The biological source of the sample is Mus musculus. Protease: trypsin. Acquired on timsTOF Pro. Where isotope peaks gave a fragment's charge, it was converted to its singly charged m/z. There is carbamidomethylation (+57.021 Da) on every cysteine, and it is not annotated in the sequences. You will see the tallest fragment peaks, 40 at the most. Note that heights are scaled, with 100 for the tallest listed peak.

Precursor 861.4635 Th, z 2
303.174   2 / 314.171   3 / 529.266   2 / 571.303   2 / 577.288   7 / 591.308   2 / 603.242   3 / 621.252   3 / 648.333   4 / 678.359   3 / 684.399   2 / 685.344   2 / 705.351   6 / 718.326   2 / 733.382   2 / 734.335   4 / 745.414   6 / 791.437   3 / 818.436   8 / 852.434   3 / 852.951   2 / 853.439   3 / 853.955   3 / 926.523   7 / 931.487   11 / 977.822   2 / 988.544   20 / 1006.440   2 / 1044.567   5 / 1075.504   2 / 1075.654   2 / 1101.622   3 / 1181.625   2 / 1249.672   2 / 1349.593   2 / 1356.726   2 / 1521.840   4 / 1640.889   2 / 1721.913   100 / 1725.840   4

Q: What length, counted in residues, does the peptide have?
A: The peptide is 15 residues long.

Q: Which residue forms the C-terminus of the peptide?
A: R (arginine).

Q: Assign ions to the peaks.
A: 1721.913 = p, 931.487 = y8, 745.414 = y6, 1044.567 = y9, 648.333 = y11++, 1521.840 = y13, 314.171 = b3, 678.359 = b6, 791.437 = b7, 303.174 = y2, 1181.625 = y10, 591.308 = y10++, 852.951 = p-NH3++

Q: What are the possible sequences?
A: AEIINHLADLLTDQR (secure, 99%)

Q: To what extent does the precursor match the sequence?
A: The calculated m/z is 861.4627, so the error is +1.0 ppm.

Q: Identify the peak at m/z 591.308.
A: m/z 591.308, ion y10++, the last 10 residues (HLADLLTDQR), charge 2+.

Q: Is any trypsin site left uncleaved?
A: None were missed.